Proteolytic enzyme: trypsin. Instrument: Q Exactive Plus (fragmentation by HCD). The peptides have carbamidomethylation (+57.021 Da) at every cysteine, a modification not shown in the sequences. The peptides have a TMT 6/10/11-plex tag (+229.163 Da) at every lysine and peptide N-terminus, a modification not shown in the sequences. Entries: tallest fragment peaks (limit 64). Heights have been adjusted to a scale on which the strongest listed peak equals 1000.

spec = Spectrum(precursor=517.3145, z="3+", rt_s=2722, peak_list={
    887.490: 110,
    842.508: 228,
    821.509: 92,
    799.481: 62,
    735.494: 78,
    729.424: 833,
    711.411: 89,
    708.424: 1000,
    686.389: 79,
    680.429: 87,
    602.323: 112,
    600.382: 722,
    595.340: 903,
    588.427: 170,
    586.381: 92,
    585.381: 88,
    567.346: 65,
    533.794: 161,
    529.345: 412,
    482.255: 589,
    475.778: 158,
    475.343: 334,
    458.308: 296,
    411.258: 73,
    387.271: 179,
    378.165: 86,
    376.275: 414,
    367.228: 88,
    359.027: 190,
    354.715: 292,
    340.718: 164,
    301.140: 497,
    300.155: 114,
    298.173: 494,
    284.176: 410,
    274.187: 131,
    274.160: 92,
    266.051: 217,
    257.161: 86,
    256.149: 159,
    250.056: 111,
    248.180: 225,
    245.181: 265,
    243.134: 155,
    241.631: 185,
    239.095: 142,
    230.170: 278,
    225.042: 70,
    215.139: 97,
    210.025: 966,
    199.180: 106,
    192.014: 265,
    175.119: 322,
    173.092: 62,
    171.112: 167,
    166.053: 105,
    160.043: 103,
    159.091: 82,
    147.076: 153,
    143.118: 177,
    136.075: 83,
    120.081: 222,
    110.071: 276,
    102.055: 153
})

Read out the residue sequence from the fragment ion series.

Precursor m/z = 517.3145, charge = 3+, neutral mass = 1548.922 Da.

The y series goes from the C-terminus, and its starting value is water plus a proton (19.018):
y1 175.119: +156.101 = R
y2 274.187: +99.068 = V
y3 387.271: +113.084 = L/I
y4 458.308: +71.037 = A
y5 529.345: +71.037 = A
y6 600.382: +71.037 = A
y7 729.424: +129.042 = E
y8 842.508: +113.084 = L/I
From the last y ion to the intact peptide (MH+): 707.42 = a stretch that the mass alone does not identify

Here is the b series, read from the N-terminus and starting from a proton (1.007):
b1 367.228: +366.221 = H with the terminal +229.16
b2 482.255: +115.027 = D
b3 595.340: +113.085 = L/I
b4 708.424: +113.084 = L/I
b5 821.509: +113.085 = L/I

It matches HDLLIEAAAIVR, which is 1548.919 Da by calculation. Note that the steps do not separate L from I.

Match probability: 99%
Identified fragments: imm. E = 102.06, imm. H = 110.07, y1 = 175.12, IE-CO internal = 215.14, whole tag = 230.17, b2++ = 241.63, IE internal = 243.13, y2-NH3 = 257.16, y2 = 274.19, b3++ = 298.17, b4++ = 354.72, b1 = 367.23, y3 = 387.27, b5++ = 411.26, y4 = 458.31, b6++ = 475.78, b2 = 482.26, y5 = 529.35, a3 = 567.35, b3 = 595.34, y6 = 600.38, a4 = 680.43, b4 = 708.42, y7-H2O = 711.41, y7 = 729.42, b5 = 821.51, y8 = 842.51